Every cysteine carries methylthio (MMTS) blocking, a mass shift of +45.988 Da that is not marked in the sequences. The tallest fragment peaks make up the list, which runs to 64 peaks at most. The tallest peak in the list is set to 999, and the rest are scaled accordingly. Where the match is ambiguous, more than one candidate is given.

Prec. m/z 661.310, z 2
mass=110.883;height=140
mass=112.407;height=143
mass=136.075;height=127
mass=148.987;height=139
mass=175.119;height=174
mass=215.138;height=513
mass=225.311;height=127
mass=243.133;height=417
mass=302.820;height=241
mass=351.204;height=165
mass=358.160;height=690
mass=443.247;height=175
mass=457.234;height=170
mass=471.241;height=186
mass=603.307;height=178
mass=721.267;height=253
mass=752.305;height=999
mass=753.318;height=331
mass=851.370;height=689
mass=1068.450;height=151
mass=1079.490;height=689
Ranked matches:
  LEDLVCDVVDR (confidence 0.99)
PTMs: only the fixed ones
Molecular formula: C54H92N14O20S2
Calculated monoisotopic mass: 1320.6054 Da
Matched intensity: 70%
Source protein: Asparagine--tRNA ligase, cytoplasmic (NARS1, O43776)
Position in protein: 354-364
Neutral mass: 1320.605 Da
Order taken from the database: L1-E2, D7-D10
Fragment matches:
175.119 → y1
215.138 → a2
243.133 → b2
358.160 → b3
443.247 → a4
471.241 → b4
603.307 → y5
752.305 → y6
851.370 → y7
1079.490 → y9

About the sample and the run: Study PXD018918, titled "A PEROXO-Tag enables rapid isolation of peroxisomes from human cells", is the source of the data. Sampled organism(s): Homo sapiens. The study introduces a peroxisome-targeted 3XHA epitope tag (PEROXO-Tag) and an anti-HA immunoprecipitation workflow for rapid isolation of peroxisomes from HEK293T cells, characterised by proteomics. Sample details: strain: HEK293T; material: whole-cell lysate; extract: none (whole-cell digest); pool: Control-PEROXO and HA-PEROXO cells combined, high pH fractionated. The protein sample was treated with trypsin for digestion. MS/MS acquired on Q Exactive HF-X.